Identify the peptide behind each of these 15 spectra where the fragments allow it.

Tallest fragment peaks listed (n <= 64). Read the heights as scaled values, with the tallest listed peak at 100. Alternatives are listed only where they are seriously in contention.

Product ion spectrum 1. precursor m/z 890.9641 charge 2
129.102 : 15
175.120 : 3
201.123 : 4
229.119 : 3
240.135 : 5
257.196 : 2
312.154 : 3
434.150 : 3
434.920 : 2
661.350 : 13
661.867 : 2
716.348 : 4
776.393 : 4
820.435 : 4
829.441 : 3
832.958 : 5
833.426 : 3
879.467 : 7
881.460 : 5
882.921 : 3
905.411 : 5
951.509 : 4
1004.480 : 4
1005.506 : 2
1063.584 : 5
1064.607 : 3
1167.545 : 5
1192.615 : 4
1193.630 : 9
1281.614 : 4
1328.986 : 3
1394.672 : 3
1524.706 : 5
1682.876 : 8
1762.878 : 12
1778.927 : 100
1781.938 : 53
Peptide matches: {"KKEINYVEDINVC[+57.0215]R at M+1": 0.90}
Marked peaks: 175.12 [y1], 257.20 [b2], 661.35 [y5], 881.46 [parent-H2O++], 905.41 [y7], 1004.48 [y8], 1167.55 [y9], 1394.67 [y11]

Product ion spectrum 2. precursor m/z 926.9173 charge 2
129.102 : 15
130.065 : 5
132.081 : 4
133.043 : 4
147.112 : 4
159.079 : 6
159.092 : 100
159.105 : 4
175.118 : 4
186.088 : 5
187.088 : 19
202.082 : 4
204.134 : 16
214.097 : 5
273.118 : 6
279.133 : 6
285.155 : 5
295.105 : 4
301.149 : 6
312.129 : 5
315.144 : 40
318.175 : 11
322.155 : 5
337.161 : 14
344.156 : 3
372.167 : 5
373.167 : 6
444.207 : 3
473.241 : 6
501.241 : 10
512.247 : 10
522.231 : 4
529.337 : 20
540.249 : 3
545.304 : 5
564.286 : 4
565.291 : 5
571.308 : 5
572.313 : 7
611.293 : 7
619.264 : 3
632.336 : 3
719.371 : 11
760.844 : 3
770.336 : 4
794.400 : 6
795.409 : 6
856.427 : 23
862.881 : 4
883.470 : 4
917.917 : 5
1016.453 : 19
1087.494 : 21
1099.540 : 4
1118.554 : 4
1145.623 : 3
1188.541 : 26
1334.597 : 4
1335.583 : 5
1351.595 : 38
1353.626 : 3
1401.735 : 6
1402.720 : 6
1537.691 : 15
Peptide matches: {"GAWWYTAC[+57.0215]HSSNLNGK at M+1": 0.99}
Marked peaks: 129.10 [y1-H2O], 133.04 [immonium C(cam)], 147.11 [y1], 159.09 [immonium W], 202.08 [int(SN)], 204.13 [y2], 285.16 [int(LNG)], 301.15 [y3-NH3], 312.13 [int(HSS)], 315.14 [b3], 318.18 [y3], 373.17 [int(WW)], 522.23 [int(WYTA)], 545.30 [y5], 632.34 [y6], 719.37 [y7], 760.84 [y13-NH3++], 856.43 [y8], 1016.45 [y9], 1087.49 [y10], 1188.54 [y11], 1334.60 [y12-NH3], 1351.60 [y12], 1537.69 [y13]

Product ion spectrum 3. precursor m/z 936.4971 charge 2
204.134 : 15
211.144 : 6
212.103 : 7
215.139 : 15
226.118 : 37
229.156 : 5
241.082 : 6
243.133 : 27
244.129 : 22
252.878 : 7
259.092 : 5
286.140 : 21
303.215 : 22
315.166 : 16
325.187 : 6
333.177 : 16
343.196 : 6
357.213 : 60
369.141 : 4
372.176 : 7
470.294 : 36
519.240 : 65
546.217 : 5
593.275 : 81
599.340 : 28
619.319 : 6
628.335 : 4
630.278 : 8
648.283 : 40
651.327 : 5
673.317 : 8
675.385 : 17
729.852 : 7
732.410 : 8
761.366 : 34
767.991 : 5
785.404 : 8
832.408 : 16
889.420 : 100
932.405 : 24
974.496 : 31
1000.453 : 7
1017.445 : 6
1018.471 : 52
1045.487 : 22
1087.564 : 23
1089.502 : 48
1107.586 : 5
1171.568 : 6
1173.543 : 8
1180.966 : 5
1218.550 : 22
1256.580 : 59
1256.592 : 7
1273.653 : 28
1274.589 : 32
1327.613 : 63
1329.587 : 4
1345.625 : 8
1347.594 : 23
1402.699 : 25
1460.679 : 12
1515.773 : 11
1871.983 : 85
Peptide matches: {"[+43.0058]-TVLLEWINEELADKR": 0.90}
Marked peaks: 226.12 [b2-H2O], 244.13 [b2], 303.22 [y2], 315.17 [int(ADK)], 357.21 [b3], 372.18 [int(EEL)], 470.29 [b4], 599.34 [b5], 628.34 [y10-H2O++], 974.50 [y8], 1087.56 [y9], 1273.65 [y10], 1402.70 [y11], 1515.77 [y12], 1871.98 [parent]

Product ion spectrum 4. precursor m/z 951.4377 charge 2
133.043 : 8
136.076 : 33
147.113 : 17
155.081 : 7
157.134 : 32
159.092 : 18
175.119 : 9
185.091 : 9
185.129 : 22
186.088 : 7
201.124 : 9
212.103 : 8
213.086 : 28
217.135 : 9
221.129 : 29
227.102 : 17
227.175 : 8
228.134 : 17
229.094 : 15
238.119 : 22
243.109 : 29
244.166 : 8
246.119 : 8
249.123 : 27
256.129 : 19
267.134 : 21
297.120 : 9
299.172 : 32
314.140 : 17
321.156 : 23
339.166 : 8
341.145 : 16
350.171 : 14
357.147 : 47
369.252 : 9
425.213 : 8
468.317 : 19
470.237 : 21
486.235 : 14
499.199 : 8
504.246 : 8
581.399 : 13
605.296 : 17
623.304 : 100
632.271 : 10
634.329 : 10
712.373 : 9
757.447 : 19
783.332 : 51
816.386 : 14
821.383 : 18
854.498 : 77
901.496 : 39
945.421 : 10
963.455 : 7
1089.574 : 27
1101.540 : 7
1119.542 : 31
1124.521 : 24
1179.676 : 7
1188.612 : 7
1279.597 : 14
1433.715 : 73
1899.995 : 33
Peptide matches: {"AINPESGFFGVC[+57.0215]PGTTFT": 0.90}
Marked peaks: 133.04 [immonium C(cam)], 157.13 [a2], 185.13 [b2], 238.12 [int(PGT-H2O)], 249.12 [y2-H2O], 256.13 [int(PGT)], 267.13 [y2], 299.17 [b3], 341.15 [int(NPE)], 350.17 [y3-H2O], 504.25 [int(PGTTF)], 605.30 [y6-H2O], 623.30 [y6], 783.33 [y7], 816.39 [b8], 963.46 [b9], 1101.54 [b11-H2O], 1119.54 [b11]

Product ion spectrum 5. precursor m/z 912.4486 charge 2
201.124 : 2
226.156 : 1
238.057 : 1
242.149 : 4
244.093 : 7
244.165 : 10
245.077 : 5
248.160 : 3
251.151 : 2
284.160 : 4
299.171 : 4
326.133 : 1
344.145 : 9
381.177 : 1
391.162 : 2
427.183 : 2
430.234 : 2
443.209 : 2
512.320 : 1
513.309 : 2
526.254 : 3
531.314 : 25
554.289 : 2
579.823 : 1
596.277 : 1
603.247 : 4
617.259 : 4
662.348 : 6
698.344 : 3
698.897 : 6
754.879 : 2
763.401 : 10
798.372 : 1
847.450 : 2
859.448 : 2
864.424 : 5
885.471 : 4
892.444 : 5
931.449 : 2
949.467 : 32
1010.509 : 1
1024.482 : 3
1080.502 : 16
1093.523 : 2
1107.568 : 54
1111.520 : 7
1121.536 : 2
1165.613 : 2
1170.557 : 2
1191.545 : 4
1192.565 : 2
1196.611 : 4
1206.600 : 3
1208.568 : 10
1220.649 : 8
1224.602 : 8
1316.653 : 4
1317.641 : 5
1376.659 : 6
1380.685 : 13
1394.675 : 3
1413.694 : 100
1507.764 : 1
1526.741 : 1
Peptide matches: {"EDVVC[+57.0215]LPYSSGTTGLPK at M+1": 0.99}
Marked peaks: 226.16 [y2-H2O], 244.17 [y2], 245.08 [b2], 326.13 [b3-H2O], 344.15 [b3], 443.21 [b4], 554.29 [y11++], 603.25 [b5], 847.45 [y9], 1010.51 [y10], 1107.57 [y11], 1220.65 [y12], 1380.69 [y13]

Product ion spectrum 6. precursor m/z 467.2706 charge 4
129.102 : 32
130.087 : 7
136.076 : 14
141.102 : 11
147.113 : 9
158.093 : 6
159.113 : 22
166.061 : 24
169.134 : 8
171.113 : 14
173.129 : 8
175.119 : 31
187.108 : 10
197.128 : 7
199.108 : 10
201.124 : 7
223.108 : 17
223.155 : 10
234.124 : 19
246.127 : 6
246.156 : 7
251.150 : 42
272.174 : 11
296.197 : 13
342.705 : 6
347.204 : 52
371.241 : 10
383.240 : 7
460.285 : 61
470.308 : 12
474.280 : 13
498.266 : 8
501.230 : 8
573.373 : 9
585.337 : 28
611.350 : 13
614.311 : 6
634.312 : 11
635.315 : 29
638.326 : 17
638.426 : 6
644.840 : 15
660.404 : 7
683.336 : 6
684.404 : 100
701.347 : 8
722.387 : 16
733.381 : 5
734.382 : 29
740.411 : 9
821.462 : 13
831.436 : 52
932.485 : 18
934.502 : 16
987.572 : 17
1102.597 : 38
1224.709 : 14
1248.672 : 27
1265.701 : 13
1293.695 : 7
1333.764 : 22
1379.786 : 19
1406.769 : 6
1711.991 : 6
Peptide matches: {"[+57.0215]-PKQIHEIKDFLITAR": 0.15, "PKQIH[+57.0215]EIKDFLITAR": 0.10}
Marked peaks (best match): 158.09 [y1-NH3], 175.12 [y1], 246.16 [y2], 347.20 [y3], 383.24 [a3], 460.29 [y4], 573.37 [y5], 1265.70 [a10], 1293.70 [b10], 1406.77 [b11], 1711.99 [y14]

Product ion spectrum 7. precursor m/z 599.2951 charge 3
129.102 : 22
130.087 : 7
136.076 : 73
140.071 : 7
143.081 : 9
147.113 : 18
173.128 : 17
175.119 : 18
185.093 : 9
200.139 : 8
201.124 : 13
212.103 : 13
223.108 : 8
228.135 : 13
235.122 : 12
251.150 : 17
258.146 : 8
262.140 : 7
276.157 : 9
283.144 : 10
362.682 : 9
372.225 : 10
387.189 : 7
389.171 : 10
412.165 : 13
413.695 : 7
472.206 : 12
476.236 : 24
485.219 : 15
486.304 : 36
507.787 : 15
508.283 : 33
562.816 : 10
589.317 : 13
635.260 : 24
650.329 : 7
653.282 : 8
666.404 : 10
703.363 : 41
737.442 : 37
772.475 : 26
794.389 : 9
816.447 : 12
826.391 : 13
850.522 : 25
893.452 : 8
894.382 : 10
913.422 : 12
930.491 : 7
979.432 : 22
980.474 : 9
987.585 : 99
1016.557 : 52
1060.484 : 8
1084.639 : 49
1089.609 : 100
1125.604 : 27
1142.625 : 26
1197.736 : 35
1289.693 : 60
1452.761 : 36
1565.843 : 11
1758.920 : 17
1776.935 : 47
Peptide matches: {"[+43.0058]-HHATYVNNLNIAEEK": 0.75}
Marked peaks: 129.10 [y1-H2O], 130.09 [y1-NH3], 136.08 [immonium Y], 147.11 [y1], 258.15 [y2-H2O], 276.16 [y2], 387.19 [y3-H2O], 389.17 [b3], 472.21 [b4-H2O], 476.24 [y4], 589.32 [y5], 653.28 [b5], 703.36 [y6], 816.45 [y7], 930.49 [y8], 1125.60 [y10-H2O]

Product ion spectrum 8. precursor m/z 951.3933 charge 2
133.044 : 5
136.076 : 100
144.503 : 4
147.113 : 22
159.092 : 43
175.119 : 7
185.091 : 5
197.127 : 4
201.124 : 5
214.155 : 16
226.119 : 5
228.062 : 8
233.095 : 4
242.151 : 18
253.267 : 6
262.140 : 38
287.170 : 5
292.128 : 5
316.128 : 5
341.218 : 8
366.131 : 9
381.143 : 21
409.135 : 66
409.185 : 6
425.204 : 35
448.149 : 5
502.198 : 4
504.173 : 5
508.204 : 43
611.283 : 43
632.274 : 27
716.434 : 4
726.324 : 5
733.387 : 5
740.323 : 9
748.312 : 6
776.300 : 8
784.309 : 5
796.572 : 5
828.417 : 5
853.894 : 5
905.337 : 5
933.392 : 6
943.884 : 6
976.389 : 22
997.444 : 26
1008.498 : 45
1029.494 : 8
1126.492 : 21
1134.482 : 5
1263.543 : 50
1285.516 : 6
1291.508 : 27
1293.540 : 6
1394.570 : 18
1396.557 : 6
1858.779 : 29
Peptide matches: {"[+43.0058]-SDYVMHEAWEWYDK": 0.90}
Marked peaks: 136.08 [immonium Y], 147.11 [y1], 159.09 [immonium W], 228.06 [b2-H2O], 262.14 [y2], 316.13 [int(WE)], 381.14 [a3], 409.14 [b3], 425.20 [y3], 508.20 [b4], 611.28 [y4], 632.27 [y9++], 740.32 [y5], 748.31 [a6], 776.30 [b6], 905.34 [b7], 976.39 [b8], 997.44 [y7], 1126.49 [y8], 1263.54 [y9], 1291.51 [b10], 1394.57 [y10]

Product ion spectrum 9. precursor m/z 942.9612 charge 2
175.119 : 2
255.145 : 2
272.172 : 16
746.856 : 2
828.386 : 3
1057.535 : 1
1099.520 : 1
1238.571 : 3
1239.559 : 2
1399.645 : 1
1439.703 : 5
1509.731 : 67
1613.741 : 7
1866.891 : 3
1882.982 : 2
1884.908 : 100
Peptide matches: {"FIDPLAERDTYYEPR": 0.90}
Marked peaks: 175.12 [y1], 255.15 [y2-NH3], 272.17 [y2], 746.86 [y12-NH3++], 828.39 [y6], 1057.54 [b9], 1099.52 [y8], 1509.73 [y12], 1613.74 [b13], 1884.91 [parent]

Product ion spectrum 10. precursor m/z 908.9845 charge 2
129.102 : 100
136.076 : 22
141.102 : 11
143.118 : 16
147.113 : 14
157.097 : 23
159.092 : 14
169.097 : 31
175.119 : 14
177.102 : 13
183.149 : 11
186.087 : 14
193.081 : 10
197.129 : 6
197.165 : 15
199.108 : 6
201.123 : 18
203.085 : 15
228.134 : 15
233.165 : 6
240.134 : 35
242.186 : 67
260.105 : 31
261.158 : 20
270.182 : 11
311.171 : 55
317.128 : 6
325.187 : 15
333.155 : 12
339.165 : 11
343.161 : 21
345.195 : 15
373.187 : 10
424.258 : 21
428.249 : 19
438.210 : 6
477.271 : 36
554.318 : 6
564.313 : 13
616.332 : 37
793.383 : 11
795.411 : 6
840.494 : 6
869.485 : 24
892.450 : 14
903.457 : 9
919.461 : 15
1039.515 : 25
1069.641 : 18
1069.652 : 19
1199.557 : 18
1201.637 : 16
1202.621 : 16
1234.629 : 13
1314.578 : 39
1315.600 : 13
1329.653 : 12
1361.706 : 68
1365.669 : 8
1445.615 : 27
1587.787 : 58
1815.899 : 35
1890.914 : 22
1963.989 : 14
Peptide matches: {"GFQPVQGVQFIPAAAISS": 0.30}
Marked peaks: 177.10 [a2], 193.08 [y2], 333.16 [b3], 616.33 [y7], 795.41 [b8-H2O], 1201.64 [b11]

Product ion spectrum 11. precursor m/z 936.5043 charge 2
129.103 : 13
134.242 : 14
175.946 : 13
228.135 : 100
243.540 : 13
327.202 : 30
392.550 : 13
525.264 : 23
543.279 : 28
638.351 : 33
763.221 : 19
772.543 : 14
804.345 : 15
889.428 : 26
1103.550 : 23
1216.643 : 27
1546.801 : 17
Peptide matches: {"[+43.0058]-AIVDTIITIIEENGEAK": 0.40}
Marked peaks: 129.10 [y1-H2O], 228.14 [b2], 327.20 [b3], 525.26 [b5-H2O], 543.28 [b5], 638.35 [b6-H2O], 889.43 [y8], 1103.55 [y10], 1216.64 [y11]

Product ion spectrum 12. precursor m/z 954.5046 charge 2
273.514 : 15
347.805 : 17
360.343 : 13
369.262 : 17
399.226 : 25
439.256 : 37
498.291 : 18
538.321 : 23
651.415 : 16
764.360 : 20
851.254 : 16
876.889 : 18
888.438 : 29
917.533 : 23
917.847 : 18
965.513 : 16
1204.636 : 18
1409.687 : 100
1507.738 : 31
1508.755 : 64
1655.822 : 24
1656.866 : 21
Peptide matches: {"VLGEVSFEEILYFFSK at M+1": 0.35}
Marked peaks: 399.23 [b4], 498.29 [b5], 1409.69 [y11], 1508.76 [y12], 1655.82 [b14-H2O]

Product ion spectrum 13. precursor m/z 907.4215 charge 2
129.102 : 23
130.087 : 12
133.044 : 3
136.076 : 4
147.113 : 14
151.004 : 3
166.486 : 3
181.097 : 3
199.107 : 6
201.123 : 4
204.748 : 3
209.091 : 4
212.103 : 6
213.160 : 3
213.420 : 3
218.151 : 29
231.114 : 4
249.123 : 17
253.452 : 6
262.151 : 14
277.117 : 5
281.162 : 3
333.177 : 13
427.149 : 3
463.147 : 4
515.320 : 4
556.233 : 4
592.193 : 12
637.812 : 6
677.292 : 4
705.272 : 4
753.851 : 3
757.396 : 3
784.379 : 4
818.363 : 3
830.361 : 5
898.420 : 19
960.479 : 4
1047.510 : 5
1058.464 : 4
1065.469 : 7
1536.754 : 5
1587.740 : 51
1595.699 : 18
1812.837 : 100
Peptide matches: {"EFFDNLSGRDGEIDAK at M+1": 0.85}
Marked peaks: 129.10 [y1-H2O], 130.09 [y1-NH3], 147.11 [y1], 201.12 [y2-NH3], 218.15 [y2], 249.12 [a2], 277.12 [b2], 333.18 [y3], 637.81 [y12++], 898.42 [parent-NH3++], 960.48 [y9], 1047.51 [y10], 1595.70 [b14], 1812.84 [parent]

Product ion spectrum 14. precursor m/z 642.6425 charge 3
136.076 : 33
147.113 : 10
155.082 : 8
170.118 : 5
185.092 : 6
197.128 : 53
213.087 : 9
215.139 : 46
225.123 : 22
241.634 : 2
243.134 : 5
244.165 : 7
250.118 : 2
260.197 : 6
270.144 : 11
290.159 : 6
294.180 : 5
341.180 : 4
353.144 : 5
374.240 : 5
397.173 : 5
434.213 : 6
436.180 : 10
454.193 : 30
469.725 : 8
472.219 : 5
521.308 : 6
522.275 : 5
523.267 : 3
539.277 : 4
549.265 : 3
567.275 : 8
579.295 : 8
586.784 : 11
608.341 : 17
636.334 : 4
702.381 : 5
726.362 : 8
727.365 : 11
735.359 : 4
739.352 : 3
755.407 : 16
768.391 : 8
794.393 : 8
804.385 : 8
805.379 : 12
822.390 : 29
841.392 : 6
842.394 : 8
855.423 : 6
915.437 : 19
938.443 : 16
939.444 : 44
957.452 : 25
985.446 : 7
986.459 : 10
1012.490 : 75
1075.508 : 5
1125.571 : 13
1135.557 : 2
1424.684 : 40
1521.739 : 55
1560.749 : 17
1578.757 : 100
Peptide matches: {"NYRPGFSYPDFGPMFK at M+3": 0.90}
Marked peaks: 136.08 [immonium Y], 147.11 [y1], 250.12 [a2], 294.18 [y2], 434.21 [b3], 469.73 [y8++], 522.28 [y4], 549.27 [y14+++], 579.30 [y5], 726.36 [y6], 727.37 [y6 isotope], 735.36 [b6], 794.39 [a7], 804.39 [b7-H2O], 822.39 [b7], 841.39 [y7], 842.39 [y7 isotope], 938.44 [y8], 939.44 [y8 isotope], 957.45 [a8], 985.45 [b8]

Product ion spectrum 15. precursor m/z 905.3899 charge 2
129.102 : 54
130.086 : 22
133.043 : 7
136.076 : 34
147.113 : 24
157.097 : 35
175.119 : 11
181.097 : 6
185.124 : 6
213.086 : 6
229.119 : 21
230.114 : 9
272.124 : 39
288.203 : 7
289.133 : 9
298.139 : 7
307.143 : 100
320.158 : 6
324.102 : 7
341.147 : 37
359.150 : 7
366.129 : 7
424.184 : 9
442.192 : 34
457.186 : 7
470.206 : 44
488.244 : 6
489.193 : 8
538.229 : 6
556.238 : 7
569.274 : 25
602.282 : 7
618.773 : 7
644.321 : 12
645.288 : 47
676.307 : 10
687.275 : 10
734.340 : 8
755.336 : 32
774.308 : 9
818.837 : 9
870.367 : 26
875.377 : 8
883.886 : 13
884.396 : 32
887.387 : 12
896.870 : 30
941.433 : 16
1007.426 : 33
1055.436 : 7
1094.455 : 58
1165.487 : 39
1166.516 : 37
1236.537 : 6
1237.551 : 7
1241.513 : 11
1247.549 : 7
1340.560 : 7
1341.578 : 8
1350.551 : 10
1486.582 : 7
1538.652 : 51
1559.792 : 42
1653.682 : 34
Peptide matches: {"[+43.0058]-LDSTNAASHDGEVYC[+57.0215]K": 0.90}
Marked peaks: 129.10 [a1], 130.09 [y1-NH3], 133.04 [immonium C(cam)], 136.08 [immonium Y], 147.11 [y1], 157.10 [b1], 229.12 [int(EV)], 230.11 [int(AAS)], 272.12 [b2], 289.13 [y2-H2O], 307.14 [y2], 324.10 [int(YC[+57.0215])], 341.15 [b3-H2O], 359.15 [b3], 442.19 [b4-H2O], 470.21 [y3], 556.24 [b5-H2O], 569.27 [y4], 618.77 [y11++], 645.29 [b6], 755.34 [y6], 818.84 [y15-NH3++], 870.37 [y7], 896.87 [parent-NH3++], 1007.43 [y8], 1055.44 [b10], 1094.46 [y9], 1165.49 [y10], 1236.54 [y11], 1237.55 [y11 isotope], 1241.51 [b12], 1340.56 [b13], 1538.65 [y14], 1653.68 [y15]

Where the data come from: Origin (species): Nematostella vectensis. The peptides come from proteins digested with trypsin. Source instrument: Q Exactive. These are deconvoluted peaks, so an ion of higher charge, the precursor included, can appear at its 1+ m/z.